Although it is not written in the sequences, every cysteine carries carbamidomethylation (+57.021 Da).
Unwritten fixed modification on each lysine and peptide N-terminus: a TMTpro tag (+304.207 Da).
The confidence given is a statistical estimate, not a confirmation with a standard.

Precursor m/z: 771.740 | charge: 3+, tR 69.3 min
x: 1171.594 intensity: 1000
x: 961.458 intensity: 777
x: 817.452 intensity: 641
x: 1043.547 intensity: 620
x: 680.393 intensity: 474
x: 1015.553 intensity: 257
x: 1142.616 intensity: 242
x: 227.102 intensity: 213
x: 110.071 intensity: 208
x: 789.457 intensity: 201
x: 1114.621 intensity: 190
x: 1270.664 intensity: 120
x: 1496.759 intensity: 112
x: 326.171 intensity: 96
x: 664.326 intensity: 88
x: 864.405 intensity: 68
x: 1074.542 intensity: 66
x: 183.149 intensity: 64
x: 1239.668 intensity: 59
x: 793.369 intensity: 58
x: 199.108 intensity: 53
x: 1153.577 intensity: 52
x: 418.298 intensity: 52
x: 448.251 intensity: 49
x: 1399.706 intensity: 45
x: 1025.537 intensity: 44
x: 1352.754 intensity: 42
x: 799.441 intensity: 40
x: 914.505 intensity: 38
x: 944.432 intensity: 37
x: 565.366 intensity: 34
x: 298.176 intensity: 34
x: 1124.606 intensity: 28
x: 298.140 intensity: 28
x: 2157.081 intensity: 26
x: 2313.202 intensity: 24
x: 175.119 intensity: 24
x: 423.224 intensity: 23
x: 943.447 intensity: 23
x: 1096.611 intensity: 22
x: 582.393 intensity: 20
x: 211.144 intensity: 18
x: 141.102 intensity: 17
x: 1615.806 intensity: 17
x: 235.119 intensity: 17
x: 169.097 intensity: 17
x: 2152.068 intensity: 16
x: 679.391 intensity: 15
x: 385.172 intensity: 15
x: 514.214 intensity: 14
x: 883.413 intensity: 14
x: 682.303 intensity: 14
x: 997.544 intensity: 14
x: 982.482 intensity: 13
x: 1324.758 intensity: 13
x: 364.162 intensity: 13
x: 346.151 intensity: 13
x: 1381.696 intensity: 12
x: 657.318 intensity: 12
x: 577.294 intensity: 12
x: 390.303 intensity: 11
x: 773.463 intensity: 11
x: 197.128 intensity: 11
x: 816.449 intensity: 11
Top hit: LFDHPEVPIPAESESVSR - secure
Monoisotopic mass: 2312.1973 Da
Explained intensity: 97%
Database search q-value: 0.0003
Protein match: Fatty acid synthase (Fasn, P12785)
Measured neutral mass: 2312.198 Da
Stretches of unproven order: S15-S17
Marked peaks:
- 175.119: y1 +R
- 448.251: y4 +SVS
- 577.294: y5 +E
- 664.326: y6 +S
- 793.369: y7 +E
- 864.405: y8 +A
- 961.458: y9 +P
- 1074.542: y10 +I
- 1171.594: y11 +P
- 1270.664: y12 +V
- 1399.706: y13 +E
- 1496.759: y14 +P
- 418.298: b1 +L
- 565.366: b2 +F
- 680.393: b3 +D
- 817.452: b4 +H
- 914.505: b5 +P
- 1043.547: b6 +E
- 1142.616: b7 +V
- 1239.668: b8 +P
- 1352.754: b9 +I
- 943.447: y9-H2O
- 944.432: y9-NH3
- 1153.577: y11-H2O
- 1381.696: y13-H2O
- 1615.806: y15-H2O
- 799.441: b4-H2O
- 1025.537: b6-H2O
- 1124.606: b7-H2O
- 816.449: b12-H2O 2+
- 390.303: a1
- 789.457: a4
- 1015.553: a6
- 1114.621: a7
- 1324.758: a9
- 2313.202: parent
- 141.102: internal-PA-CO
- 169.097: internal-PA
- 183.149: internal-PI-CO
- 197.128: internal-VP
- 199.108: internal-PE-CO
- 211.144: internal-PI
- 227.102: internal-PE
- 235.119: internal-HP
- 298.140: internal-PAE
- 326.171: internal-PEV
- 346.151: internal-HPE-H2O
- 364.162: internal-HPE
- 385.172: internal-PAES
- 423.224: internal-PEVP
- 514.214: internal-PAESE
- 110.071: imm H

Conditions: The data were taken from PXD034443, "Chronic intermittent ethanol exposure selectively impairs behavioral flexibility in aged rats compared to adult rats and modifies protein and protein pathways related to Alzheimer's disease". The material is from Rattus norvegicus. Experimental condition: material: hippocampus; time: young adult (8 weeks old at start); tmt mix: ethanol gavage and water gavage rats; fraction: 20. The peptides come from proteins digested with trypsin. Tandem mass spectra were obtained on Q Exactive HF.